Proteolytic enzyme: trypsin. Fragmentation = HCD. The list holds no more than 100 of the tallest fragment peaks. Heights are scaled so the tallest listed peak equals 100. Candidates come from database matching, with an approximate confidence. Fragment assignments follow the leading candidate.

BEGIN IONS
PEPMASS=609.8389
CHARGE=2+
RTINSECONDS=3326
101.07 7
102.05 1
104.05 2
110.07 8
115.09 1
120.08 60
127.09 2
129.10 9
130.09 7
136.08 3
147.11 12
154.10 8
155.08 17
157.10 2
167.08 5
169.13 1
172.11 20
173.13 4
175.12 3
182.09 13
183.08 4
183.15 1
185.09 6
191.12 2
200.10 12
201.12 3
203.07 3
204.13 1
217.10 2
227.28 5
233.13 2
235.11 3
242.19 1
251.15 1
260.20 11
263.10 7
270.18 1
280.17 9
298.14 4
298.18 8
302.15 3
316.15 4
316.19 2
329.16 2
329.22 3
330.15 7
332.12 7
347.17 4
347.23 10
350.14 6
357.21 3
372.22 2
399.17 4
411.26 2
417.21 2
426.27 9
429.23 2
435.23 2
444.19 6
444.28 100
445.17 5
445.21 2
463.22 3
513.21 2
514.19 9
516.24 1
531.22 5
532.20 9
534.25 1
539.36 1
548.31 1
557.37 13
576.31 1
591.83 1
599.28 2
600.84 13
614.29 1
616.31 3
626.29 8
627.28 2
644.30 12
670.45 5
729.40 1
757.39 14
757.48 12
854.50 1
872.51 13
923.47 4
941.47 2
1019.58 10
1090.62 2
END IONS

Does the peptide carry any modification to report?
Nope.

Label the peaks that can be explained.
147.11 is y1 +K; 260.20 is y2 +L; 347.23 is y3 +S; 444.28 is y4 +P; 557.37 is y5 +I; 670.45 is y6 +L; 757.48 is y7 +S; 872.51 is y8 +D; 1019.58 is y9 +F; 1090.62 is y10 +A; 200.10 is b2 +QA; 347.17 is b3 +F; 129.10 is y1-H2O; 130.09 is y1-NH3; 242.19 is y2-H2O; 329.22 is y3-H2O; 426.27 is y4-H2O; 539.36 is y5-H2O; 270.18 is y5-H2O++; 854.50 is y8-H2O; 182.09 is b2-H2O; 183.08 is b2-NH3; 329.16 is b3-H2O; 330.15 is b3-NH3; 444.19 is b4-H2O; 445.17 is b4-NH3; 531.22 is b5-H2O; 532.20 is b5-NH3; 644.30 is b6-H2O; 757.39 is b7-H2O; 941.47 is b9-H2O; 101.07 is a1; 172.11 is a2; 600.84 is parent-H2O++; 157.10 is int PS-CO; 167.08 is int PS-H2O; 173.13 is int SL-CO; 185.09 is int PS; 201.12 is int SL; 203.07 is int DS; 235.11 is int FD-CO; 263.10 is int FD; 280.17 is int IPS-H2O; 298.14 is int DSL-H2O; 298.18 is int IPS; 316.15 is int DSL; 332.12 is int FDS-H2O; 350.14 is int FDS; 411.26 is int SLIP; 429.23 is int DSLI; 463.22 is int FDSL; 120.08 is imm. F

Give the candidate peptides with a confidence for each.
QAFDSLIPSLK
Confidence: confident, 99%

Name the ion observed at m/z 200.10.
m/z 200.10 corresponds to b2, i.e. the first 2 residues (QA), charge 1+.

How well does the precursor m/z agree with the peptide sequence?
Computed m/z 609.8401, giving -1.9 ppm error.